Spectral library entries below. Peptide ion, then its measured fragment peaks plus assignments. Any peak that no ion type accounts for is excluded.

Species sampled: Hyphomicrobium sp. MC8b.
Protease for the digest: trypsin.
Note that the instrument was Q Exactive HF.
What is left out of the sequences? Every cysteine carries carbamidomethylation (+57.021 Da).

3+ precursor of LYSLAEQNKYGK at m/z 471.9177
m/z 101.071 (5) <immonium Q>
m/z 102.055 (9) <immonium E>
m/z 129.102 (32) <y1-H2O>
m/z 130.087 (10) <y1-NH3>
m/z 136.076 (100) <immonium Y>
m/z 147.113 (8) <y1>
m/z 204.133 (10) <y2>
m/z 249.159 (28) <a2>
m/z 277.153 (6) <b2>
m/z 346.174 (5) <b3-H2O>
m/z 367.199 (9) <y3>
m/z 495.289 (4) <y4>
m/z 609.331 (5) <y5>
m/z 720.358 (7) <y6-NH3>
m/z 737.390 (2) <y6>
m/z 848.428 (2) <y7-H2O>
m/z 866.426 (5) <y7>
m/z 937.476 (8) <y8>
Conf.: 99%

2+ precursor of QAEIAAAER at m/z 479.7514
m/z 84.045 (50) <immonium E-H2O>
m/z 86.097 (96) <immonium L/I>
m/z 101.071 (19) <a1>
m/z 102.055 (57) <immonium E>
m/z 112.087 (9) <immonium R-NH3>
m/z 115.087 (7) <internal AA-CO>
m/z 143.081 (6) <internal AA>
m/z 158.092 (19) <y1-NH3>
m/z 172.107 (24) <a2>
m/z 173.092 (5) <internal AE-CO>
m/z 175.119 (89) <y1>
m/z 182.092 (47) <b2-H2O>
m/z 183.077 (27) <b2-NH3>
m/z 200.102 (8) <b2>
m/z 201.087 (16) <internal AE>
m/z 272.123 (5) <internal AAE>
m/z 287.134 (16) <y2-NH3>
m/z 304.162 (6) <y2>
m/z 311.135 (29) <b3-H2O>
m/z 312.119 (18) <b3-NH3>
m/z 329.145 (7) <b3>
m/z 358.170 (8) <y3-NH3>
m/z 375.197 (22) <y3>
m/z 429.209 (8) <y4-NH3>
m/z 446.234 (41) <y4>
m/z 470.747 (4) <parent-H2O 2+>
m/z 517.271 (100) <y5>
m/z 630.358 (37) <y6>
m/z 759.402 (36) <y7>
m/z 830.449 (16) <y8>
Conf.: 99%

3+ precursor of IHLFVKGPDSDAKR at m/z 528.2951
m/z 110.071 (100) <immonium H>
m/z 120.081 (26) <immonium F>
m/z 127.086 (10) <internal GP-CO>
m/z 129.113 (5) <immonium R>
m/z 155.081 (13) <internal GP>
m/z 175.119 (34) <y1>
m/z 185.093 (8) <internal PD-CO>
m/z 186.124 (16) <internal KG>
m/z 213.087 (10) <internal PD>
m/z 223.155 (44) <a2>
m/z 228.171 (12) <internal VK>
m/z 233.165 (23) <internal LF-CO>
m/z 251.150 (77) <b2>
m/z 261.159 (29) <internal LF>
m/z 364.234 (14) <b3>
m/z 374.250 (28) <y3>
m/z 394.699 (4) <y7 2+>
m/z 398.215 (4) <internal HLF>
m/z 423.209 (9) <y8 2+>
m/z 487.257 (15) <y9 2+>
m/z 490.600 (11) <y13 3+>
m/z 536.793 (4) <y10 2+>
m/z 559.279 (4) <y5-NH3>
m/z 576.308 (28) <y5>
m/z 666.863 (4) <y12 2+>
m/z 691.335 (18) <y6>
m/z 788.389 (19) <y7>
m/z 845.412 (64) <y8>
m/z 973.513 (18) <y9>
m/z 1072.574 (5) <y10>
Conf.: 99%